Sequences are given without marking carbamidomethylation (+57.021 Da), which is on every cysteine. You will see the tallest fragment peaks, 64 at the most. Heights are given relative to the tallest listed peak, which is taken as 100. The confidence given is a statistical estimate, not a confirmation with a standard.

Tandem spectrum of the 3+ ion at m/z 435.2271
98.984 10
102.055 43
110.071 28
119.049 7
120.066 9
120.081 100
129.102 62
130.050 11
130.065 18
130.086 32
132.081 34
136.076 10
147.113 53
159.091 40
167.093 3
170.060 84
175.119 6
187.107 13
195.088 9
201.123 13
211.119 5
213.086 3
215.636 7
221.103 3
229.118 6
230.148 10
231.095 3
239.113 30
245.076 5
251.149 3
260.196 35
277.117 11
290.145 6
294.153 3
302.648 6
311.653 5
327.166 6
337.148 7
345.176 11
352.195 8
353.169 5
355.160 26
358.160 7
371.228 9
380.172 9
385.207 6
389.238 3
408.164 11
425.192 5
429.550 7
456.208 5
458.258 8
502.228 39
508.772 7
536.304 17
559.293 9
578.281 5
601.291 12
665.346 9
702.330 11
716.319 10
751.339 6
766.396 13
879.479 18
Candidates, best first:
1. WTHLTEFELK, near certain, 99%
Mods: none | Protein: Lysine-specific demethylase 2B (KDM2B, Q8NHM5) | Residues: 506-515 | Organism: Homo sapiens | Observed mass: 1302.659 Da
Ion assignments: y1 (147.11), y2 (260.20), y3 (389.24), y4 (536.30), y5 (665.35), y6 (766.40), y7 (879.48), y8^2 (508.77), y9^2 (559.29), b3 (425.19), y1-H2O (129.10), y1-NH3 (130.09), y3-H2O (371.23), parent-NH3^3 (429.55), int. THL (352.20), E immonium (102.06), H immonium (110.07), F immonium (120.08), W immonium (159.09)

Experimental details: Species: Homo sapiens. Sample details: strain: K562; treatment: none (nuclear proteome); extract: nuclear extract, FASP digest; method: label-free, SAX fractionation; fraction: SAX pH 4. The digesting enzyme was trypsin. Precursors were fragmented using HCD.